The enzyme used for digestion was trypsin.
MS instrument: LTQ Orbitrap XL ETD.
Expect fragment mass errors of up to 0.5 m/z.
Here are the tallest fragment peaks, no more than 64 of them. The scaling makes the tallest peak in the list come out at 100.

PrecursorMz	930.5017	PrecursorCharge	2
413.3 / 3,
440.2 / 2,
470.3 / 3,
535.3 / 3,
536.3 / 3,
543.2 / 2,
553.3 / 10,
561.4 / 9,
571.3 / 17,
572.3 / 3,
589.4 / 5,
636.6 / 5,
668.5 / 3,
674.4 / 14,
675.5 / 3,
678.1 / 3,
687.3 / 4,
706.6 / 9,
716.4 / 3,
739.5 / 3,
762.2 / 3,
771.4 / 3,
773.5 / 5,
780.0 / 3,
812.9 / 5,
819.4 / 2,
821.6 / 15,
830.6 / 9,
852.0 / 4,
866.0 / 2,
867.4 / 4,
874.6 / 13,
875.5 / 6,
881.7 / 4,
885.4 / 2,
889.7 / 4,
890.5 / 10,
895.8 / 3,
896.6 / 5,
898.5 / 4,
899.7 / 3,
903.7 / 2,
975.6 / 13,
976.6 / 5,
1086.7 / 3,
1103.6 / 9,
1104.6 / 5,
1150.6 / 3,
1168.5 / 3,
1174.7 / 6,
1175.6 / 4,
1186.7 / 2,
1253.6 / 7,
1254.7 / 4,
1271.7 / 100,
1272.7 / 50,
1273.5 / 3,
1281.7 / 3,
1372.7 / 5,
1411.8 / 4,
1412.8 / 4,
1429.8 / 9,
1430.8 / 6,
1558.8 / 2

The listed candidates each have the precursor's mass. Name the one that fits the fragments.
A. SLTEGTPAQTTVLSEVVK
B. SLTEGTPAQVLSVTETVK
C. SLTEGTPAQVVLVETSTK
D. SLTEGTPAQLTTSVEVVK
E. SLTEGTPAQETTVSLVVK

(A)

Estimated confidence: high
Fragment annotation: 1271.7: y(12) | 1272.7: y(12) 13C | 571.3: b(6)-18 | 821.6: y(16)-18^2 | 674.4: y(6) | 975.6: y(9) | 874.6: y(8) | 830.6: y(16)^2 | 1103.6: y(10) | 561.4: y(5) | 706.6: y(14)-18^2 | 1429.8: y(14) | 1253.6: y(12)-18 | 1174.7: y(11) | 1430.8: y(14) 13C | 875.5: y(8) 13C | 773.5: y(7) | 1372.7: y(13) | 976.6: y(9) 13C | 1104.6: y(10) 13C | 589.4: b(6) | 1411.8: y(14)-18 | 867.4: b(9)-18 | 1175.6: y(11) 13C | 675.5: y(6) 13C | 1168.5: b(12)-18 | 413.3: b(4)-18 | 780.0: y(15)^2 | 470.3: b(5)-18 | 1281.7: b(13)-18 | 1086.7: y(10)-17 | 1186.7: b(12) | 885.4: b(9) | 1558.8: y(15)